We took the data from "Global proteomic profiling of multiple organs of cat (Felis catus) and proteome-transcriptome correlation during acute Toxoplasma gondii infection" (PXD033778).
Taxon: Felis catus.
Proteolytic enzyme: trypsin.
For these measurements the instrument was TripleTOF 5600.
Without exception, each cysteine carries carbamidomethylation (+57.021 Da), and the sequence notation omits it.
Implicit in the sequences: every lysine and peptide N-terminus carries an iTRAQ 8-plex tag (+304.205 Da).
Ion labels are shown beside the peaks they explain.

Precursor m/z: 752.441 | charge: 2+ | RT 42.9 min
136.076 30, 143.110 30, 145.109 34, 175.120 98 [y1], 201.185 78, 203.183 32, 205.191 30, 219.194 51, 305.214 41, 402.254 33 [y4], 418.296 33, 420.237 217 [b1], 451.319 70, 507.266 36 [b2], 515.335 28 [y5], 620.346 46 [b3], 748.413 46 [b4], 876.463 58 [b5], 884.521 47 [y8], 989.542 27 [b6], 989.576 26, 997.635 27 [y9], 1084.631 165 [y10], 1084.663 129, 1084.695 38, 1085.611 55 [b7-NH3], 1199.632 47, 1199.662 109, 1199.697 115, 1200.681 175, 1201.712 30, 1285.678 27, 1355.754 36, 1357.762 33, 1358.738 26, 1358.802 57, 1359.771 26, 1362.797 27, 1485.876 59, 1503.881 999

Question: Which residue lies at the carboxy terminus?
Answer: R = arginine.

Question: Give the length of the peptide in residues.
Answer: It contains 11 residues.

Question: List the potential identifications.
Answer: DSLQQLLGAVR, 99%

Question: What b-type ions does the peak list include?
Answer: b1, b2, b3, b4, b5 and b6.

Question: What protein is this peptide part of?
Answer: Sepiapterin reductase (SPR, A0ABI7XKL8), residues 80 to 90.